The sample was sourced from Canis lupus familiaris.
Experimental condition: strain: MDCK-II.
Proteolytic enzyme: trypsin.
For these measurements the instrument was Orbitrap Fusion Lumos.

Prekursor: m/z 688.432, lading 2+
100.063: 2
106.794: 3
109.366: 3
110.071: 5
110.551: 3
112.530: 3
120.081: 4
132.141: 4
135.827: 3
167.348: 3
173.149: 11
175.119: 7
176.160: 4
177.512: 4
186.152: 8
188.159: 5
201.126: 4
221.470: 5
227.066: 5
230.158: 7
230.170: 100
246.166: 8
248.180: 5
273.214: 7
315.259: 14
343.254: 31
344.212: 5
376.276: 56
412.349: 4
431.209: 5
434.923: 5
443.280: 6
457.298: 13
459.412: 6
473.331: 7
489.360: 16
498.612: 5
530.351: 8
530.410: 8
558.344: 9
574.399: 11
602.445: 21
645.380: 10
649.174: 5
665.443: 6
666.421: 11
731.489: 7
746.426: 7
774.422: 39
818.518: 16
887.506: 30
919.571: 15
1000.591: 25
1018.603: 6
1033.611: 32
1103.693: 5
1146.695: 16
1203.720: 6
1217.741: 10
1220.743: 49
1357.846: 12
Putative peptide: [+229.1629]-LNTSELIK[+229.1629]
Confidence: secure
Mods: a TMT 6/10/11-plex tag on the N-terminus and a TMT 6/10/11-plex tag on K8
Matched intensity: 60%
Backbone bonds with an ion: 7 of 7
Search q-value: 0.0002
Protein: Chloride channel protein (CLCN3, A0A8C0NYL4)
Position in protein: 450-457
Observed mass: 1374.849 Da
Order not fixed by the main ion series: none
Peak assignments:
100.063: 2 (n/a)
106.794: 3 (n/a)
109.366: 3 (n/a)
110.071: 5 (n/a)
110.551: 3 (n/a)
112.530: 3 (n/a)
120.081: 4 (n/a)
132.141: 4 (n/a)
135.827: 3 (n/a)
167.348: 3 (n/a)
173.149: 11 (n/a)
175.119: 7 (n/a)
176.160: 4 (n/a)
177.512: 4 (n/a)
186.152: 8 (n/a)
188.159: 5 (n/a)
201.126: 4 (n/a)
221.470: 5 (n/a)
227.066: 5 (n/a)
230.158: 7 (n/a)
230.170: 100 (cleaved tag)
246.166: 8 (n/a)
248.180: 5 (n/a)
273.214: 7 (n/a)
315.259: 14 (a1)
343.254: 31 (b1)
344.212: 5 (n/a)
376.276: 56 (y1)
412.349: 4 (n/a)
431.209: 5 (n/a)
434.923: 5 (n/a)
443.280: 6 (n/a)
457.298: 13 (b2)
459.412: 6 (n/a)
473.331: 7 (n/a)
489.360: 16 (y2)
498.612: 5 (n/a)
530.351: 8 (a3)
530.410: 8 (n/a)
558.344: 9 (b3)
574.399: 11 (n/a)
602.445: 21 (y3)
645.380: 10 (b4)
649.174: 5 (n/a)
665.443: 6 (n/a)
666.421: 11 (n/a)
731.489: 7 (y4)
746.426: 7 (a5)
774.422: 39 (b5)
818.518: 16 (y5)
887.506: 30 (b6)
919.571: 15 (y6)
1000.591: 25 (b7)
1018.603: 6 (n/a)
1033.611: 32 (y7)
1103.693: 5 (n/a)
1146.695: 16 (n/a)
1203.720: 6 (n/a)
1217.741: 10 (n/a)
1220.743: 49 (n/a)
1357.846: 12 (n/a)